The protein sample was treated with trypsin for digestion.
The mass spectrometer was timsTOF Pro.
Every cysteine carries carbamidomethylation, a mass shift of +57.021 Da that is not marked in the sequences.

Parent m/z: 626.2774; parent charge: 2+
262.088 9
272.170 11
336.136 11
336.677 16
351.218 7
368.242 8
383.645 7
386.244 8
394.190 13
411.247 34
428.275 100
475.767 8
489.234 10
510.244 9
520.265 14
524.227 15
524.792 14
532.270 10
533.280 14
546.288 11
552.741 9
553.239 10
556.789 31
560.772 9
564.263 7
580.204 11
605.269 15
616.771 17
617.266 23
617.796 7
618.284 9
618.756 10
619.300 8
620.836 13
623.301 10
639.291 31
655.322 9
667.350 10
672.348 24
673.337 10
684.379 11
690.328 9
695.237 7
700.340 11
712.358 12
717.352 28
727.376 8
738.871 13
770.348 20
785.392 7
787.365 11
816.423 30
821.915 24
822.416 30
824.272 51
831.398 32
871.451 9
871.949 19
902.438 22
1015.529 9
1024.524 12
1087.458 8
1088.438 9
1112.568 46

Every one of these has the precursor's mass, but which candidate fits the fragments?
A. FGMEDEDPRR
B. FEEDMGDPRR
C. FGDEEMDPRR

A, that is, FGMEDEDPRR.

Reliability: 99%
Marked peaks:
- y3+, 428.275
- y5+, 672.348
- y5++, 336.677
- y6+, 787.365
- y6++, 394.190
- y8++, 524.227
- y9++, 552.741
- b3+, 336.136
- b5+, 580.204
- b7+, 824.272
- y3-NH3+, 411.247
- y5-NH3+, 655.322
- y6-NH3+, 770.348
- y9-NH3+, 1087.458
- parent-H2O++, 617.266
- y9++ isotope, 553.239